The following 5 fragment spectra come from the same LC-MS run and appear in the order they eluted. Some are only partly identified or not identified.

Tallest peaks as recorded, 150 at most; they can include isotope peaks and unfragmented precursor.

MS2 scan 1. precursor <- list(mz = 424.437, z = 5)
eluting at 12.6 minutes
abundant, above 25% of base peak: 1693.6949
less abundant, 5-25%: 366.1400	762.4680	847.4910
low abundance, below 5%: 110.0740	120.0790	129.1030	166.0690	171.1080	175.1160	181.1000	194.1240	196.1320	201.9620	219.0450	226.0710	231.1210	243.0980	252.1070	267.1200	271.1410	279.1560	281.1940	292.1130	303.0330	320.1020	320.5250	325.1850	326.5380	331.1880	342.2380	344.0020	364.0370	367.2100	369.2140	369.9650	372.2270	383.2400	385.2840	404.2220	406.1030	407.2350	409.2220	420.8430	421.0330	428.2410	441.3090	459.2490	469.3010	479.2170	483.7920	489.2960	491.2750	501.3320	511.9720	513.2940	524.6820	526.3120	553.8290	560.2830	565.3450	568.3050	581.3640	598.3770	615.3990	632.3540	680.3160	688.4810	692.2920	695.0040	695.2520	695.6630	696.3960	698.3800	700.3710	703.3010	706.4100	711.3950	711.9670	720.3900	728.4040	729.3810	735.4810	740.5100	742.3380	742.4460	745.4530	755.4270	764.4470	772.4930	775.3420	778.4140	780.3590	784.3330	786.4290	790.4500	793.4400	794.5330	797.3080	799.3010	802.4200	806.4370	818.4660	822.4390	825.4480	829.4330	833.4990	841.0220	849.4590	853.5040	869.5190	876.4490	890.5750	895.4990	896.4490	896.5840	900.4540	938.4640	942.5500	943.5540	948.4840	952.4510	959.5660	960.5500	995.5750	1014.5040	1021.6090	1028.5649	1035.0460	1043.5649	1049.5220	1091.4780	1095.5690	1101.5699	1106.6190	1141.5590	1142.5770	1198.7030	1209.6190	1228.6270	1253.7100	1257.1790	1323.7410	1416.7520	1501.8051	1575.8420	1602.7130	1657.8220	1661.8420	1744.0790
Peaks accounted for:
  175.1160 y1
  615.3990 y5
  762.4680 y6
  890.5750 y7
  489.2960 y8²⁺
  326.5380 y8³⁺
  1106.6190 y9
  553.8290 y9²⁺
  1253.7100 y10
  1416.7520 y11
  1141.5590 b9
  1228.6270 b10
  469.3010 y4-H2O
  598.3770 y5-NH3
  745.4530 y6-NH3
  959.5660 y8-H2O
  960.5500 y8-NH3
  700.3710 y11-NH3²⁺
  764.4470 y12-NH3²⁺
  420.8430 prec-H2O⁵⁺
  421.0330 prec-NH3⁵⁺
  120.0790 Imm-F
  1142.5770 b9 13C
Sequence: DSRKSKYFESKFKGRVR
Conf.: 0.90
Intensity explained: 15%; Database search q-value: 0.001; Taxon: Homo sapiens; Residues whose order the peaks leave open: D1-K6, K13-V16

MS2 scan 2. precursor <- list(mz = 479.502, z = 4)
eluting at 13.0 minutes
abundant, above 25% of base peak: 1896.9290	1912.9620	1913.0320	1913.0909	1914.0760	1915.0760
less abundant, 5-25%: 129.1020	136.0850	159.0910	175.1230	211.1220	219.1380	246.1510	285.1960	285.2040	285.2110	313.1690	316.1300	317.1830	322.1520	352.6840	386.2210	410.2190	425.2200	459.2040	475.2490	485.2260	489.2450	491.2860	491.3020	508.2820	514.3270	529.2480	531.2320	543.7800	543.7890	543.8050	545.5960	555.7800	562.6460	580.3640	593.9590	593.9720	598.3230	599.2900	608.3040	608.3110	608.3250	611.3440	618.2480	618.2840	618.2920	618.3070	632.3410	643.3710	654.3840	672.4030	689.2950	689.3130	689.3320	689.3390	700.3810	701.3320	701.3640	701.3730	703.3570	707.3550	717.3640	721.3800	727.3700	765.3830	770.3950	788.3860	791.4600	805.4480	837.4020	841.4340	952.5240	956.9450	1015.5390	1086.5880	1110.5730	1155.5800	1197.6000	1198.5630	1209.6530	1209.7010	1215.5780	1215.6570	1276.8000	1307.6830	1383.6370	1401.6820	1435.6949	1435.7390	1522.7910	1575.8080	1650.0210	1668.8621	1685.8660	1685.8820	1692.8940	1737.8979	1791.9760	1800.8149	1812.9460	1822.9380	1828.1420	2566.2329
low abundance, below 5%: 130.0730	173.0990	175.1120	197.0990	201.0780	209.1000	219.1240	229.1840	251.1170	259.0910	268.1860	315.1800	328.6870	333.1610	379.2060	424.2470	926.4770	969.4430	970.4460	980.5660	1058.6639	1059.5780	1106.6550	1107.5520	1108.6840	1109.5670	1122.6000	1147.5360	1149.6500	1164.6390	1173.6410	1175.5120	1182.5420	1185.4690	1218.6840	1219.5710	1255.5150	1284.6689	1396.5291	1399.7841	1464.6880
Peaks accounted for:
  175.1230 y1
  788.3860 y6
  1015.5390 y8
  508.2820 y8²⁺
  1086.5880 y9
  543.7890 y9²⁺
  1215.6570 y10
  608.3110 y10²⁺
  1401.6820 y11
  701.3640 y11²⁺
  765.3830 y12²⁺
  1685.8820 y13
  562.6460 y13³⁺
  386.2210 b3
  514.3270 b4
  700.3810 b5
  770.3950 y6-H2O
  926.4770 y7-H2O
  1197.6000 y10-H2O
  1198.5630 y10-NH3
  599.2900 y10-H2O²⁺
  1383.6370 y11-H2O
  1668.8621 y13-NH3
  1109.5670 b9-H2O
  1110.5730 b9-NH3
  555.7800 b9-NH3²⁺
  672.4030 a5
  475.2490 prec-NH3⁴⁺
  159.0910 Imm-W
  701.3730 b5 13C
Sequence: TQRKWEAAREAEQRR
Conf.: 0.85
Runners-up: none of these (0.15)
Intensity explained: 22%; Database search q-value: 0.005; Taxon: Homo sapiens; Residues whose order the peaks leave open: T1-Q2, A8-R9, E10-R14

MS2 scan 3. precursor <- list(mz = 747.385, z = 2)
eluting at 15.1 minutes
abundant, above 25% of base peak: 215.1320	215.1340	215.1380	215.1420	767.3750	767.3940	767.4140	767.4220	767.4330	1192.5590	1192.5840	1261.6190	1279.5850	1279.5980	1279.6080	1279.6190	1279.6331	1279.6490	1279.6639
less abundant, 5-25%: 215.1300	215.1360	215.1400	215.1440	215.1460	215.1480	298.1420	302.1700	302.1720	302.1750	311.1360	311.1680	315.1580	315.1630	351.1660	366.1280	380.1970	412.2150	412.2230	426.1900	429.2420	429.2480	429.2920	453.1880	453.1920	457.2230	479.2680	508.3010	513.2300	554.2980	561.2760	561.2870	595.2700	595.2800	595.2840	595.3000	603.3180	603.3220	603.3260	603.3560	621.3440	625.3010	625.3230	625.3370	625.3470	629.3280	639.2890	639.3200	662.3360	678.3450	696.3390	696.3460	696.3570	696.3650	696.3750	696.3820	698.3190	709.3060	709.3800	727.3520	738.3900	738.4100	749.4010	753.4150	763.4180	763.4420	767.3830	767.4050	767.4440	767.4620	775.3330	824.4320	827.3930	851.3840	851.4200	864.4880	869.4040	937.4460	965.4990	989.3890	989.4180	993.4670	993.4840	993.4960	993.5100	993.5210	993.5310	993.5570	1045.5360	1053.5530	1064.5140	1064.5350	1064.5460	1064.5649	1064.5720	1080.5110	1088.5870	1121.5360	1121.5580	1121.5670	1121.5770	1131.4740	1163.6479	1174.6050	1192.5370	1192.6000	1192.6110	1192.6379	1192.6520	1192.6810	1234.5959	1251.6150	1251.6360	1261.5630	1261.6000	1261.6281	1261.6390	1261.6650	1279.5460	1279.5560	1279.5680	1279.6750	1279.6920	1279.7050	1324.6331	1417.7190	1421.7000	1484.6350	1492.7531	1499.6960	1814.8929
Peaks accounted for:
  215.1400 y2
  302.1720 y3
  727.3520 y8
  315.1580 b3
  412.2230 b4
  554.2980 b6
  625.3370 b7
  696.3650 b8
  767.4050 b9
  993.4960 b11
  1064.5350 b12
  1121.5670 b13
  561.2870 b13²⁺
  1192.6000 b14
  1279.6331 b15
  851.4200 y10-H2O
  298.1420 b3-NH3
  678.3450 b8-H2O
  749.4010 b9-H2O
  1174.6050 b14-H2O
  1261.6190 b15-H2O
  965.4990 a11
  1251.6360 a15
  738.3900 prec-H2O²⁺
  311.1680 int. PAAA
  513.2300 int. PEAGAS
Sequence: KGEPAAAAAPEAGASPV
Conf.: 0.99
Intensity explained: 20%; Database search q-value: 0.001; Taxon: Homo sapiens; Residues whose order the peaks leave open: K1-E3, P10-E11, P16-V17

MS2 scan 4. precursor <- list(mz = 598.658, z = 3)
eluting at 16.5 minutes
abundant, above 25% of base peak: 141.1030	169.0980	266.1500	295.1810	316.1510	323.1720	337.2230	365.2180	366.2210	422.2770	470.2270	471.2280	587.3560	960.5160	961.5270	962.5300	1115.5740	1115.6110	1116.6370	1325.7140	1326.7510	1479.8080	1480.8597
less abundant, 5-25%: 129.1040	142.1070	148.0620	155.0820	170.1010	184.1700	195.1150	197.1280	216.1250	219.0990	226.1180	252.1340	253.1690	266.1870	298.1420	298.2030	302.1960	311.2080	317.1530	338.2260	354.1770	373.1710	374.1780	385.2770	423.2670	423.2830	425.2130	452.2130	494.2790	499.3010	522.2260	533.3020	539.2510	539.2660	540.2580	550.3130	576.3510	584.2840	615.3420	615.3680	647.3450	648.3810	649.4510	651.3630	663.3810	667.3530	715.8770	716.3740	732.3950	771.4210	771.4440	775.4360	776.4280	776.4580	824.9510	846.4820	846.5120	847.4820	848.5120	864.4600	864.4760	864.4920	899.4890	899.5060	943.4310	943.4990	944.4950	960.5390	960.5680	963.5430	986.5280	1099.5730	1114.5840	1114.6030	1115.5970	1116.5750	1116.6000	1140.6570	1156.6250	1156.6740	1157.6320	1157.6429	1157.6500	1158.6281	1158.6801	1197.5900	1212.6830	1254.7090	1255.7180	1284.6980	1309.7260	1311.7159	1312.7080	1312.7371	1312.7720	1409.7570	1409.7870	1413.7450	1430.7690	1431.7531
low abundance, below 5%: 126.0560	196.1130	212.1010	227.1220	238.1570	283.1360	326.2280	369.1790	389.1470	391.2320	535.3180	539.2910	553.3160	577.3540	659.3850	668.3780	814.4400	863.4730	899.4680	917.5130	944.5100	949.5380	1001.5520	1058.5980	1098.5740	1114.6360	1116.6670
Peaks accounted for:
  1479.8080 y12
  771.4210 b6
  899.4890 b8
  986.5280 b9
  1099.5730 b10
  550.3130 b10²⁺
  1212.6830 b11
  1326.7510 b12
  732.3950 b13²⁺
  298.1420 b3-NH3
  1309.7260 b12-NH3
Sequence: GRTYRHAGSLLNHRR
Conf.: 0.60
Runners-up: PAAGLERWFPLLGAPAGA (0.05); none of these (0.35)
More than one peptide fits the precursor and some of the fragments.

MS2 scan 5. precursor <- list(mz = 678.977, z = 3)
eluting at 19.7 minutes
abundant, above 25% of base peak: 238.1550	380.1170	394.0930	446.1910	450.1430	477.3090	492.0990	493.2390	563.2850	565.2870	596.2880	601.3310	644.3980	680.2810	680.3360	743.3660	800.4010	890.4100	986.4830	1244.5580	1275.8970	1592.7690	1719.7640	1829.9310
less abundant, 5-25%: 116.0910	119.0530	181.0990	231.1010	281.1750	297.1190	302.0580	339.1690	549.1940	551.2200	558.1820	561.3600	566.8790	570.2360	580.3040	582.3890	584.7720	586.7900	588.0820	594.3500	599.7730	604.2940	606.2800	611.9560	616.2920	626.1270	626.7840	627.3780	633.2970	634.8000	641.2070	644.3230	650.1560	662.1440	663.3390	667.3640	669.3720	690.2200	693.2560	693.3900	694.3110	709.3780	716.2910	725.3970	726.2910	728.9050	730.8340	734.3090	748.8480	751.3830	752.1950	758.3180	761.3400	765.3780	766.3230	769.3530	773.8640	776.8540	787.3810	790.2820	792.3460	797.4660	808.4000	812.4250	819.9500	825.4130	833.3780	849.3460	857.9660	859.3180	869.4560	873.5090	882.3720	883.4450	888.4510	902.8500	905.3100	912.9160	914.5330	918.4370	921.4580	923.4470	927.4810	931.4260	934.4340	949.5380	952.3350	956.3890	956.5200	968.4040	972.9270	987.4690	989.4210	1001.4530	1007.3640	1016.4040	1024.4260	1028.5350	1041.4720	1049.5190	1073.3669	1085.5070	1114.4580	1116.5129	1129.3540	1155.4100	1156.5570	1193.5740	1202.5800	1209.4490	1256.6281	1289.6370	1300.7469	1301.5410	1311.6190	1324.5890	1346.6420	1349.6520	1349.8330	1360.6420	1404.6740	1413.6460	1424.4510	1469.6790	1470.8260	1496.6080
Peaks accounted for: none made
Sequence: no peptide assigned

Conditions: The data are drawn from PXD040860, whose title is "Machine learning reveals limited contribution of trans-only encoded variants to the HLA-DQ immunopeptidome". Species: Homo sapiens. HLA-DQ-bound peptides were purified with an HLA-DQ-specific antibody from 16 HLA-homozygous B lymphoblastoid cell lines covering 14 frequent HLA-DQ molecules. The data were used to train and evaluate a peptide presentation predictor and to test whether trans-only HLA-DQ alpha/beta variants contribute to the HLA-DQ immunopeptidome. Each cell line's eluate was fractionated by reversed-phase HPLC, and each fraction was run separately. Sample conditions: run type: fraction series; strain: IHW09043; material: HLA-homozygous B lymphoblastoid cells; medium: RPMI with 15% fetal bovine serum and sodium pyruvate; extract: HLA-DQ-bound peptides (SPVL3 antibody affinity eluate); fraction: RP-HPLC fraction 17. These peptides were analyzed without prior protease digestion. The instrument in this experiment was TripleTOF 5600.